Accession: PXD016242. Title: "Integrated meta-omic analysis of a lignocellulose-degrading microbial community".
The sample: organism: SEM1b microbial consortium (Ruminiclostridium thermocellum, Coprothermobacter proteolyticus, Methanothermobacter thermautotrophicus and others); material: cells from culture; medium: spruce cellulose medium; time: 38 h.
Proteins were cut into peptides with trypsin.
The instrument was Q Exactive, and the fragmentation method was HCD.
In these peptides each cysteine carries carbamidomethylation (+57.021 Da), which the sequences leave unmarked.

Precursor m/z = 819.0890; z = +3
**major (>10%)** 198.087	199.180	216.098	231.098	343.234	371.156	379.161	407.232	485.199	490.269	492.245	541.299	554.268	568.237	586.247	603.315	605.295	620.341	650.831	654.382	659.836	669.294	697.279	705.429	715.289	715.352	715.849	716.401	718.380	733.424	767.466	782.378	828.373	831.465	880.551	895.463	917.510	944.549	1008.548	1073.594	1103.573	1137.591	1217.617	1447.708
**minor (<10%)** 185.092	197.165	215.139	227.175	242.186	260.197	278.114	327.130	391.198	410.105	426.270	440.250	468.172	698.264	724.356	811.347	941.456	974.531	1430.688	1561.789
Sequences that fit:
- KITNYLPSGENTEILLDM[Oxidation]M[Oxidation]IK | 0.99
Mods: oxidation on M18 and oxidation on M19; Precursor mass error: +2.7 ppm; Intensity explained: 86%; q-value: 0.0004; Protein match: Proposed homoserine kinase (Cthe_1292, A3DEZ5); Residues: 174-194; Order not shown by the fragments: K1-I2, N4-Y5, P7-S8, I20-K21
Fragment ions: 733.424 [b6] | 782.378 [y6] | 895.463 [y7] | 669.294 [y5] | 831.465 [y7-CH4SO] | 718.380 [y6-CH4SO] | 605.295 [y5-CH4SO] | 1008.548 [y8] | 944.549 [y8-CH4SO] | 216.098 [int TN] | 379.161 [int TNY] | 1103.573 [b10] | 371.156 [int PSGE] | 1447.708 [b13] | 492.245 [int ITNY] | 620.341 [b5] | 554.268 [y4] | 485.199 [int PSGEN] | 705.429 [a6] | 490.269 [y4-CH4SO] | 716.401 [b6-NH3] | 650.831 [b12-H2O++] | 659.836 [b12++] | 715.849 [b13-NH3++] | 199.180 [int IL-CO] | 603.315 [b5-NH3] | 1073.594 [y9-CH4SO] | 586.247 [int PSGENT] | 1137.591 [y9] | 231.098 [int TE] | 1217.617 [b11] | 343.234 [b3] | 407.232 [y3] | 917.510 [b8] | 715.352 [b13-H2O++] | 198.087 [int TN-H2O] | 1561.789 [y14-CH4SO] | 440.250 [b4-NH3] | 227.175 [int IL] | 215.139 [int IT] | 260.197 [y2] | 185.092 [int PS] | 1430.688 [b13-NH3] | 242.186 [b2] | 724.356 [b13++] | 391.198 [int NYL] | 278.114 [int NY] | 974.531 [b9] | 410.105 [int DM[Oxidation]M[Oxidation]]